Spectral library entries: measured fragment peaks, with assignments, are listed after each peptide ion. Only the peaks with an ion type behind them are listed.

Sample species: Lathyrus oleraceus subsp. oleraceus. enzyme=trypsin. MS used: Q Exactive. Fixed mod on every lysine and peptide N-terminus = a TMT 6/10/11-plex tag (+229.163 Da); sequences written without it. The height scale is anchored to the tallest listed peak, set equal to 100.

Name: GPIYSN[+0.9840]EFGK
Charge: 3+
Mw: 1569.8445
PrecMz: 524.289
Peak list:
- 120.081,53 <F immonium>
- 136.076,53 <Y immonium>
- 175.071,3 <internal SN[+0.9840]-CO>
- 183.149,2 <internal PI-CO>
- 185.056,5 <internal SN[+0.9840]-H2O>
- 203.066,7 <internal SN[+0.9840]>
- 211.144,1 <internal PI>
- 217.082,3 <internal N[+0.9840]E-CO>
- 230.170,34 <whole tag>
- 245.077,8 <internal N[+0.9840]E>
- 259.197,4 <a1>
- 287.191,27 <b1>
- 332.108,1 <internal SN[+0.9840]E>
- 348.119,3 <internal YSN[+0.9840]-H2O>
- 356.249,6 <a2>
- 366.129,1 <internal YSN[+0.9840]>
- 376.275,18 <y1>
- 384.244,11 <b2>
- 433.297,100 <y2>
- 469.333,69 <a3>
- 497.328,86 <b3>
- 580.365,37 <y3>
- 632.395,17 <a4>
- 660.391,22 <b4>
- 691.398,5 <y4-H2O>
- 709.407,5 <y4>
- 719.429,3 <a5>
- 729.412,5 <b5-H2O>
- 747.424,7 <b5>
- 824.433,2 <y5>
- 844.440,2 <b6-H2O>
- 862.451,40 <b6>
- 963.496,6 <a7>
- 991.494,6 <b7>
END
Confidence: 0.99